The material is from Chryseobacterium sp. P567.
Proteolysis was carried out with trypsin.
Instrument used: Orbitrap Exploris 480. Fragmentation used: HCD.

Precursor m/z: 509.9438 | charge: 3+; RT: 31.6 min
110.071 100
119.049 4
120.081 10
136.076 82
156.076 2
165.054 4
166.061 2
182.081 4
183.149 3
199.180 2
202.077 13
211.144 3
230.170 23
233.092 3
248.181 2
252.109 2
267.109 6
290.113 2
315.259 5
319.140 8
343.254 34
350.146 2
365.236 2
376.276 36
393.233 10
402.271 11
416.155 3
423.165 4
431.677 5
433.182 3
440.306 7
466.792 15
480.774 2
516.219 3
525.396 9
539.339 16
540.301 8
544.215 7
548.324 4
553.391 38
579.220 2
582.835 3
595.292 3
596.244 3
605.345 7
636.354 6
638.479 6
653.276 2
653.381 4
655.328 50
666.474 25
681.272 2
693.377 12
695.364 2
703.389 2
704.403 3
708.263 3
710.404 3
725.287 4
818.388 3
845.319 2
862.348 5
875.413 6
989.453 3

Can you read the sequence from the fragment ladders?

The neutral mass is 1526.810 Da for the 3+ precursor at m/z 509.9438.

The y series is read from the C-terminus and starts from water plus a proton (19.018):
y1 182.081: +163.063 = Y
y2 319.140: +137.059 = H
y3 433.182: +114.042 = N
y4 596.244: +163.062 = Y
y5 725.287: +129.043 = E
y6 862.348: +137.061 = H
Between the last y ion and the whole peptide (MH+): 665.47 = a gap (residues unknown)

The b series is read from the N-terminus and starts from a proton (1.007):
b1 343.254: +342.247 = L/I with the terminal +229.16
b2 440.306: +97.052 = P
b3 553.391: +113.085 = L/I
b4 666.474: +113.083 = L/I

The sequence assigned to this spectrum is [TMT6plex]-LPLIHEYNHY, and its computed mass is 1526.808 Da. Note that the steps do not separate L from I.

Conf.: 0.99
Ion assignments:
  110.071 imm(H)
  136.076 imm(Y)
  182.081 y1
  183.149 int(PL-CO)
  211.144 int(PL)
  230.170 intact tag
  252.109 int(NH)
  267.109 int(HE)
  290.113 y4-NH3++
  315.259 a1
  319.140 y2
  343.254 b1
  402.271 b5++
  416.155 y3-NH3
  423.165 y6-NH3++
  431.677 y6++
  433.182 y3
  440.306 b2
  466.792 b6++
  525.396 a3
  544.215 int(HEYN)
  548.324 b7++
  553.391 b3
  579.220 y4-NH3
  596.244 y4
  605.345 b8++
  638.479 a4
  666.474 b4
  708.263 y5-NH3
  725.287 y5
  845.319 y6-NH3
  862.348 y6